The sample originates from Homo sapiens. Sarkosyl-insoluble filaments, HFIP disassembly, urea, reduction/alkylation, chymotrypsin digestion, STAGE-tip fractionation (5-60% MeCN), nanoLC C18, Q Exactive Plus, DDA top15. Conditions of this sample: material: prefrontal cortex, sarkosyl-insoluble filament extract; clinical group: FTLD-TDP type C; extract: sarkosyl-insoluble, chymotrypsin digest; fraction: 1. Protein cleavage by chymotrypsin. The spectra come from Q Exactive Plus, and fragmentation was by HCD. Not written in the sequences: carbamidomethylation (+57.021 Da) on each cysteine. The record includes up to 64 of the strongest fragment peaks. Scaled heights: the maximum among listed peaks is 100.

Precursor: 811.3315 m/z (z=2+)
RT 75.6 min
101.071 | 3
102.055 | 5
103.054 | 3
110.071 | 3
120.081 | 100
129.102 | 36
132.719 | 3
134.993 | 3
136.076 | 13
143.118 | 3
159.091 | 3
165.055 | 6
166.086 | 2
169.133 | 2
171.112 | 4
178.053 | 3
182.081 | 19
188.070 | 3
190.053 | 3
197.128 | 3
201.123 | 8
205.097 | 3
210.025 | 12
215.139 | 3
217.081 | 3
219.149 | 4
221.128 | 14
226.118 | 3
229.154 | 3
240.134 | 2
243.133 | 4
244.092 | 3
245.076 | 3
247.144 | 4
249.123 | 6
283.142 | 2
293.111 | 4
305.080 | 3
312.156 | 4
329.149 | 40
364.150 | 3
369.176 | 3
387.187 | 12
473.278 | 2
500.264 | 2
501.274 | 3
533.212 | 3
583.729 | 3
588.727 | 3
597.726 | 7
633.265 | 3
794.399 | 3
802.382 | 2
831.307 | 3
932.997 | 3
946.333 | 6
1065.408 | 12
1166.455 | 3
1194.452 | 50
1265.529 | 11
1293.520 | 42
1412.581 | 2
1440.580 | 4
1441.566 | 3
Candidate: TFDADRDEDEVFY (99%)
Mods: none; Calculated monoisotopic mass: 1620.6580 Da; Precursor mass error: -5.9 ppm; Bonds covered: 6 of 12; Protein's organism: Homo sapiens; Precursor neutral mass: 1620.648 Da; Specificity: one end was not made by the enzyme; Stretches of unproven order: T1-F2, A4-D9
Ions assigned:
120.081,F immonium
1194.452,b10+
1293.520,b11+
329.149,y2+
182.081,y1+
221.128,a2+
136.076,Y immonium
1065.408,b9+
1265.529,a11+
597.726,b10++
249.123,b2+
102.055,E immonium
1440.580,b12+
219.149,int VF-CO
247.144,int VF
364.150,b3+
1166.455,a10+
245.076,int DE
217.081,int DE-CO
533.212,b9++
588.727,b10-H2O++